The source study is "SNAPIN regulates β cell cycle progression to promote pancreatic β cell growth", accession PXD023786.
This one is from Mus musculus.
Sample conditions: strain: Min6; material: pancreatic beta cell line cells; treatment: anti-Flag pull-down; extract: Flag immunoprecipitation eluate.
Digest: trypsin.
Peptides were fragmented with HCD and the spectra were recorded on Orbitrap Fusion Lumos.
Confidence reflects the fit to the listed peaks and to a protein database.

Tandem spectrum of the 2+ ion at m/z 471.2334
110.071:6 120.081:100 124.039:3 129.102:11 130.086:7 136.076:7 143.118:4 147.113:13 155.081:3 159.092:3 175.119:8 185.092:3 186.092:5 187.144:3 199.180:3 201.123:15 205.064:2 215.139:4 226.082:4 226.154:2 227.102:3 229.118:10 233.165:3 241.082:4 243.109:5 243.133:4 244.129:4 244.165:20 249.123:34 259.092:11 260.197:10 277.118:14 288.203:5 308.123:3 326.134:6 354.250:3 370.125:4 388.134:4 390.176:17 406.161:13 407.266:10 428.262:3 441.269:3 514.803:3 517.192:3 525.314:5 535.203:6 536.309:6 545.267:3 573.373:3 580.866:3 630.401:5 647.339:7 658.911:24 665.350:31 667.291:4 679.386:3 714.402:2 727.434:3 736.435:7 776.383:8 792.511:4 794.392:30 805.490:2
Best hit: FEEEFIK (high, 99%)
PTMs: none; Calculated mass: 940.4542 Da; Mass error: -2.1 ppm; Matched intensity: 58%; Bonds covered: 6 of 6; Protein match: Sorting nexin-9 (Snx9, Q91VH2); Position in protein: 319-325; Species: Mus musculus; Residues the ladder does not order: none
Ions assigned:
110.071 6 none
120.081 100 imm F
124.039 3 none
129.102 11 y1-H2O
130.086 7 y1-NH3
136.076 7 none
143.118 4 none
147.113 13 y1
155.081 3 none
159.092 3 none
175.119 8 none
185.092 3 none
186.092 5 none
187.144 3 none
199.180 3 none
201.123 15 none
205.064 2 none
215.139 4 none
226.082 4 none
226.154 2 none
227.102 3 none
229.118 10 none
233.165 3 none
241.082 4 internal EE-H2O
243.109 5 none
243.133 4 none
244.129 4 none
244.165 20 none
249.123 34 a2
259.092 11 internal EE
260.197 10 y2
277.118 14 b2
288.203 5 none
308.123 3 none
326.134 6 none
354.250 3 none
370.125 4 internal EEE-H2O
388.134 4 internal EEE
390.176 17 none
406.161 13 b3
407.266 10 y3
428.262 3 none
441.269 3 none
514.803 3 none
517.192 3 b4-H2O
525.314 5 none
535.203 6 b4
536.309 6 y4
545.267 3 none
573.373 3 none
580.866 3 none
630.401 5 none
647.339 7 y5-H2O
658.911 24 none
665.350 31 y5
667.291 4 none
679.386 3 none
714.402 2 none
727.434 3 none
736.435 7 none
776.383 8 y6-H2O
792.511 4 none
794.392 30 y6
805.490 2 none